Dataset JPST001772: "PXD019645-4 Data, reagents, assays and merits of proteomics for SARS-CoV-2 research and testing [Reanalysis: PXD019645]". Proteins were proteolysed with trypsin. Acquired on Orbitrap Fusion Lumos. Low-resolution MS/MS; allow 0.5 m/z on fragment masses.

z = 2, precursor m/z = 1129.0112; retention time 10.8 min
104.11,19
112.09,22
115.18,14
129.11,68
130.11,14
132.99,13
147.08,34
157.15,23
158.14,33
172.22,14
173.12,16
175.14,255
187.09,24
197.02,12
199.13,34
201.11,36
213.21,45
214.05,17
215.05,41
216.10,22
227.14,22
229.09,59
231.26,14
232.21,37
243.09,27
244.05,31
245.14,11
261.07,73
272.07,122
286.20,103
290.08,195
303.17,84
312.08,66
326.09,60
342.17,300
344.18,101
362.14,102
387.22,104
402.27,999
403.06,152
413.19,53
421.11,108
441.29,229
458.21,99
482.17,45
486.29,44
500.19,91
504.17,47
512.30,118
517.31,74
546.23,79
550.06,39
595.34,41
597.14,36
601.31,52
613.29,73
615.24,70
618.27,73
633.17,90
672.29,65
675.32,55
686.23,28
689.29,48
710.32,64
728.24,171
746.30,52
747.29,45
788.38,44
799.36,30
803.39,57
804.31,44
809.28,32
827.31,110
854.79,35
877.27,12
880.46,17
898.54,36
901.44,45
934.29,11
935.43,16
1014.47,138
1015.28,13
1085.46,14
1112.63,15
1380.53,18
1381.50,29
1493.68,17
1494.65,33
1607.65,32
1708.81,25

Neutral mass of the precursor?
Multiplying (m/z − 1.00728) by 2 gives a neutral mass of 2256.008 Da.

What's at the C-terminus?
Arginine (R).

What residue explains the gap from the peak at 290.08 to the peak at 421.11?
Peak-to-peak difference 131.03; matches methionine (M), residue mass 131.04.

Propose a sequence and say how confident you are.
EC[+57.0215]METLLSSNASMKEELER
P(correct): 0.99
Next best: none in contention

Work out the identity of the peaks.
104.11 = M immonium, 157.15 = y1-H2O, 158.14 = y1-NH3, 175.14 = y1, 272.07 = b2-H2O, 286.20 = y2-H2O, 290.08 = b2, 421.11 = b3, 546.23 = y4, 550.06 = b4, 633.17 = b5-H2O, 675.32 = y5, 746.30 = b6-H2O, 803.39 = y6

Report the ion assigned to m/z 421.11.
The peak at m/z 421.11 is assigned to b3, which represents the first 3 residues (ECM), charge 1+.

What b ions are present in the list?
b2, b3 and b4.

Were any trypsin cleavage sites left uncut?
Yes: after K14 (1 in all).

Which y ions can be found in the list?
y1, y4, y5 and y6.